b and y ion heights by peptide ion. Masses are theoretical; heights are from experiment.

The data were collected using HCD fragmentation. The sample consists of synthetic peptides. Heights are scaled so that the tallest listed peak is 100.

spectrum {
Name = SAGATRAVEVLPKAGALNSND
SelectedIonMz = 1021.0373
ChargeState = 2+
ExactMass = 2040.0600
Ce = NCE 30
1) 159.076 [1] (b2+)
2) 248.088 [2] (y2+)
3) 335.120 [3] (y3+)
4) 449.163 [5] (y4+)
5) 471.754 [1] (b10++)
6) 544.284 [3] (b6+)
7) 562.247 [4] (y5+)
8) 615.321 [2] (b7+)
9) 676.388 [4] (b14++)
10) 690.305 [5] (y7+)
11) 704.899 [3] (b15++)
12) 714.389 [6] (b8+)
13) 740.418 [4] (b16++)
14) 761.342 [7] (y8+)
15) 796.960 [2] (b17++)
16) 843.432 [20] (b9+)
17) 853.981 [8] (b18++)
18) 889.437 [4] (y9+)
19) 897.497 [4] (b19++)
20) 942.003 [3] (y19++)
21) 942.500 [30] (b10+)
22) 954.518 [7] (b20++)
23) 986.490 [45] (y10+)
24) 1055.584 [100] (b11+)
25) 1099.574 [9] (y11+)
26) 1152.637 [3] (b12+)
27) 1198.643 [3] (y12+)
28) 1280.732 [15] (b13+)
29) 1327.685 [2] (y13+)
30) 1351.769 [9] (b14+)
31) 1408.791 [2] (b15+)
32) 1479.828 [3] (b16+)
33) 1592.912 [2] (b17+)
}

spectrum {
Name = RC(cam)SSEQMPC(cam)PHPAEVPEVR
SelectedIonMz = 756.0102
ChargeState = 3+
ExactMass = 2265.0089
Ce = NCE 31
1) 175.119 [14] (y1+)
2) 274.187 [36] (y2+)
3) 440.176 [4] (b7++)
4) 448.745 [5] (y8++)
5) 500.283 [11] (y4+)
6) 517.275 [2] (y9++)
7) 565.801 [5] (y10++)
8) 568.718 [2] (b9++)
9) 599.351 [10] (y5+)
10) 620.246 [8] (b5+)
11) 685.774 [17] (b11++)
12) 694.343 [5] (y12++)
13) 728.394 [9] (y6+)
14) 748.304 [20] (b6+)
15) 769.818 [3] (b13++)
16) 799.431 [9] (y7+)
17) 834.340 [9] (b14++)
18) 879.345 [33] (b7+)
19) 883.874 [4] (b15++)
20) 896.484 [100] (y8+)
21) 996.922 [6] (b17++)
22) 1033.542 [5] (y9+)
23) 1046.456 [5] (b18++)
24) 1130.595 [12] (y10+)
25) 1136.428 [24] (b9+)
26) 1290.626 [2] (y11+)
27) 1370.540 [7] (b11+)
}

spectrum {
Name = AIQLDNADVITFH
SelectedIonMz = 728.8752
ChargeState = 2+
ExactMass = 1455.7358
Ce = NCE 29
1) 156.077 [59] (y1+)
2) 185.128 [49] (b2+)
3) 303.145 [32] (y2+)
4) 313.187 [100] (b3+)
5) 404.193 [71] (y3+)
6) 426.271 [9] (b4+)
7) 516.243 [1] (y9++)
8) 517.277 [45] (y4+)
9) 541.298 [5] (b5+)
10) 616.345 [25] (y5+)
11) 636.815 [13] (y11++)
12) 655.341 [3] (b6+)
13) 693.357 [1] (y12++)
14) 726.378 [5] (b7+)
15) 731.372 [32] (y6+)
16) 802.409 [21] (y7+)
17) 841.405 [3] (b8+)
18) 916.452 [26] (y8+)
19) 940.473 [2] (b9+)
20) 1031.479 [65] (y9+)
21) 1144.563 [60] (y10+)
22) 1272.622 [13] (y11+)
}

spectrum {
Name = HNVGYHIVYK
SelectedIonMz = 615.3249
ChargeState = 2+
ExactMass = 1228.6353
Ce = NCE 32
1) 147.113 [29] (y1+)
2) 252.109 [72] (b2+)
3) 310.176 [84] (y2+)
4) 351.178 [16] (b3+)
5) 354.664 [100] (b6++)
6) 409.245 [35] (y3+)
7) 411.206 [75] (b7++)
8) 460.741 [50] (b8++)
9) 522.329 [10] (y4+)
10) 542.272 [8] (b9++)
11) 546.795 [4] (y9++)
12) 571.262 [28] (b5+)
13) 659.388 [11] (y5+)
14) 708.321 [54] (b6+)
15) 821.405 [29] (b7+)
16) 879.472 [31] (y7+)
17) 920.474 [34] (b8+)
18) 978.541 [37] (y8+)
19) 1083.537 [6] (b9+)
20) 1092.584 [46] (y9+)
}

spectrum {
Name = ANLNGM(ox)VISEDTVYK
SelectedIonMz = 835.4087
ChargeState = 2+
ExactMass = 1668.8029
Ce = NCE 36
1) 147.113 [18] (y1+)
2) 186.087 [100] (b2+)
3) 299.171 [12] (b3+)
4) 310.176 [57] (y2+)
5) 409.245 [12] (y3+)
6) 413.214 [1] (b4+)
7) 470.236 [3] (b5+)
8) 510.292 [27] (y4+)
9) 625.319 [14] (y5+)
10) 716.340 [1] (b7+)
11) 754.362 [12] (y6+)
12) 841.394 [52] (y7+)
13) 954.478 [36] (y8+)
14) 1053.546 [18] (y9+)
15) 1200.582 [2] (y10+)
16) 1257.603 [4] (y11+)
17) 1371.646 [2] (y12+)
}

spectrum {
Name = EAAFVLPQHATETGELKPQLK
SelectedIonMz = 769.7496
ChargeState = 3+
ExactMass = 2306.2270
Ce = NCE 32
1) 147.113 [5] (y1+)
2) 201.087 [29] (b2+)
3) 260.197 [6] (y2+)
4) 272.124 [33] (b3+)
5) 388.255 [2] (y3+)
6) 419.193 [16] (b4+)
7) 485.308 [67] (y4+)
8) 507.303 [5] (y9++)
9) 518.261 [8] (b5+)
10) 613.403 [9] (y5+)
11) 631.345 [3] (b6+)
12) 657.867 [2] (y12++)
13) 726.396 [32] (y13++)
14) 790.426 [5] (y14++)
15) 838.952 [100] (y15++)
16) 855.530 [3] (y7+)
17) 895.494 [50] (y16++)
18) 912.551 [10] (y8+)
19) 945.028 [16] (y17++)
20) 1013.599 [10] (y9+)
21) 1018.562 [11] (y18++)
22) 1054.081 [9] (y19++)
23) 1142.642 [5] (y10+)
24) 1243.689 [15] (y11+)
25) 1314.726 [12] (y12+)
26) 1451.785 [7] (y13+)
27) 1676.897 [3] (y15+)
}

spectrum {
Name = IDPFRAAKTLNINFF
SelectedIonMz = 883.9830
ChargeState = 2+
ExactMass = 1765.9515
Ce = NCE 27
1) 166.086 [2] (y1+)
2) 229.118 [6] (b2+)
3) 313.155 [7] (y2+)
4) 427.198 [6] (y3+)
5) 540.282 [3] (y4+)
6) 557.324 [6] (b10++)
7) 614.346 [7] (b11++)
8) 629.341 [3] (b5+)
9) 654.325 [4] (y5+)
10) 670.888 [12] (b12++)
11) 700.378 [3] (b6+)
12) 727.909 [18] (b13++)
13) 769.928 [100] (y13++)
14) 771.415 [12] (b7+)
15) 801.444 [23] (b14++)
16) 899.510 [12] (b8+)
17) 996.551 [3] (y8+)
18) 1000.557 [4] (b9+)
19) 1113.641 [8] (b10+)
20) 1227.684 [6] (b11+)
21) 1340.769 [7] (b12+)
}

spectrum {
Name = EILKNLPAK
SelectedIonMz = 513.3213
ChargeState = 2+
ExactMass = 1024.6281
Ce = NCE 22
1) 147.113 [30] (y1+)
2) 218.150 [10] (y2+)
3) 243.134 [53] (b2+)
4) 315.203 [38] (y3+)
5) 335.716 [4] (y6++)
6) 356.218 [15] (b3+)
7) 356.224 [15] (b6++)
8) 392.258 [62] (y7++)
9) 428.287 [11] (y4+)
10) 448.800 [32] (y8++)
11) 542.330 [38] (y5+)
12) 598.356 [7] (b5+)
13) 670.425 [44] (y6+)
14) 711.440 [23] (b6+)
15) 783.509 [100] (y7+)
16) 808.493 [5] (b7+)
17) 879.530 [21] (b8+)
}

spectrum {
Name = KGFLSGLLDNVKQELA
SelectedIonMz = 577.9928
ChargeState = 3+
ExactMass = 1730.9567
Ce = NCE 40
1) 186.124 [14] (b2+)
2) 203.139 [30] (y2+)
3) 333.192 [15] (b3+)
4) 408.753 [1] (b8++)
5) 446.276 [32] (b4+)
6) 460.240 [4] (y4+)
7) 466.266 [2] (b9++)
8) 523.287 [2] (b10++)
9) 533.308 [14] (b5+)
10) 572.822 [4] (b11++)
11) 588.335 [29] (y5+)
12) 590.330 [58] (b6+)
13) 636.869 [2] (b12++)
14) 687.404 [7] (y6+)
15) 700.898 [24] (b13++)
16) 703.414 [100] (b7+)
17) 765.420 [18] (b14++)
18) 801.446 [4] (y7+)
19) 802.438 [2] (y15++)
20) 816.498 [23] (b8+)
21) 821.962 [1] (b15++)
22) 916.473 [4] (y8+)
23) 931.525 [28] (b9+)
24) 1029.557 [3] (y9+)
25) 1045.568 [27] (b10+)
26) 1144.636 [32] (b11+)
27) 1272.731 [5] (b12+)
}

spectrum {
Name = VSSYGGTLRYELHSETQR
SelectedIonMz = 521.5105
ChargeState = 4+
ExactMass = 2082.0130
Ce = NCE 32
1) 175.119 [8] (y1+)
2) 187.108 [14] (b2+)
3) 303.178 [1] (y2+)
4) 379.183 [20] (y6++)
5) 404.225 [8] (y3+)
6) 435.725 [12] (y7++)
7) 530.606 [1] (y13+++)
8) 533.268 [8] (y4+)
9) 549.613 [26] (y14+++)
10) 581.778 [1] (y9++)
11) 603.967 [46] (y15+++)
12) 620.300 [42] (y5+)
13) 632.978 [43] (y16+++)
14) 636.974 [1] (b17+++)
15) 659.829 [4] (y10++)
16) 661.989 [51] (y17+++)
17) 716.371 [3] (y11++)
18) 757.359 [13] (y6+)
19) 766.894 [4] (y12++)
20) 795.405 [21] (y13++)
21) 823.916 [100] (y14++)
22) 870.443 [3] (y7+)
23) 905.448 [25] (y15++)
24) 948.964 [2] (y16++)
25) 999.485 [2] (y8+)
}

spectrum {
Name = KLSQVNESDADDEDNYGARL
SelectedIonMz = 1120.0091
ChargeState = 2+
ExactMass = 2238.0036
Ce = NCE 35
1) 242.186 [18] (b2+)
2) 329.218 [16] (b3+)
3) 359.240 [13] (y3+)
4) 416.262 [26] (y4+)
5) 556.345 [24] (b5+)
6) 579.325 [16] (y5+)
7) 670.388 [10] (b6+)
8) 693.368 [100] (y6+)
9) 808.395 [25] (y7+)
10) 937.437 [65] (y8+)
11) 1001.490 [11] (b9+)
12) 1052.464 [56] (y9+)
13) 1167.491 [23] (y10+)
14) 1238.528 [43] (y11+)
15) 1353.555 [14] (y12+)
16) 1440.587 [25] (y13+)
17) 1569.630 [8] (y14+)
}

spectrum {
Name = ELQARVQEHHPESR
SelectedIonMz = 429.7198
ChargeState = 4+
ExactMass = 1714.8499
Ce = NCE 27
1) 175.119 [1] (y1+)
2) 243.134 [1] (b2+)
3) 244.627 [15] (y4++)
4) 254.793 [1] (y6+++)
5) 262.151 [9] (y2+)
6) 313.156 [14] (y5++)
7) 340.493 [1] (y8+++)
8) 373.516 [1] (y9+++)
9) 381.686 [10] (y6++)
10) 391.194 [3] (y3+)
11) 425.550 [21] (y10+++)
12) 446.207 [3] (y7++)
13) 449.229 [100] (y11+++)
14) 488.246 [52] (y4+)
15) 491.915 [87] (y12+++)
16) 510.236 [3] (y8++)
17) 529.610 [7] (y13+++)
18) 559.771 [4] (y9++)
19) 625.305 [6] (y5+)
20) 663.339 [1] (b11++)
21) 673.340 [1] (y11++)
22) 762.364 [1] (y6+)
23) 954.500 [1] (b8+)
}

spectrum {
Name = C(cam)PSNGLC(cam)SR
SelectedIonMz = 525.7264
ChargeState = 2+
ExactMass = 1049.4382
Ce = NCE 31
1) 175.119 [35] (y1+)
2) 258.091 [7] (b2+)
3) 262.151 [11] (y2+)
4) 345.123 [13] (b3+)
5) 422.182 [29] (y3+)
6) 445.711 [48] (y8++)
7) 592.287 [60] (y5+)
8) 706.330 [53] (y6+)
9) 793.362 [100] (y7+)
10) 890.415 [14] (y8+)
}

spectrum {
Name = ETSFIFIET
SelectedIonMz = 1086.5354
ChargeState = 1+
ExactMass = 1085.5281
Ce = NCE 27
1) 231.098 [32] (b2+)
2) 249.108 [17] (y2+)
3) 362.192 [7] (y3+)
4) 465.198 [76] (b4+)
5) 509.261 [18] (y4+)
6) 578.282 [100] (b5+)
7) 622.345 [7] (y5+)
8) 725.350 [79] (b6+)
9) 769.413 [1] (y6+)
10) 838.435 [29] (b7+)
11) 967.477 [7] (b8+)
}